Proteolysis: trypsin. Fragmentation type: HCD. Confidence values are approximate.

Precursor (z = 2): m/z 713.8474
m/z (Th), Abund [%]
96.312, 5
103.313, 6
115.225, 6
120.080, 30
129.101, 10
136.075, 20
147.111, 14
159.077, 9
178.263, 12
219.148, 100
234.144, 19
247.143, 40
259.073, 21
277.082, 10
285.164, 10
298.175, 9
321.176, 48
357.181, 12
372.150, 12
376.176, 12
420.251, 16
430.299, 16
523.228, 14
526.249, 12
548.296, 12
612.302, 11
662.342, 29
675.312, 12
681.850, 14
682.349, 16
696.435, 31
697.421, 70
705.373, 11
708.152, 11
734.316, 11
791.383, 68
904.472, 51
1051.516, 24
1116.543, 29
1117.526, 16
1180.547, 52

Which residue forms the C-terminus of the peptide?
Residue: lysine (K).

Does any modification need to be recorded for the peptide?
Yes. Mods: oxidation on M4.

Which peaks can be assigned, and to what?
ion	m/z
imm(F)	120.080
y1-H2O	129.101
y1	147.111
a2	219.148
y2	234.144
b2	247.143
internal EM(+15.99)-H2O	259.073
internal EM(+15.99)	277.082
y3	321.176
internal ENQ	372.150
y4	420.251
b4	523.228
y9^2	526.249
y5	548.296
y6	662.342
p-CH4SO^2	681.850
p-CH4SO^2 iso1	682.349
y7	791.383
y8	904.472
y9	1051.516
y10-CH4SO	1116.543
y10	1180.547

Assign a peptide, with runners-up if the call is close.
FVEM(+15.99)IENQVSSK (99%)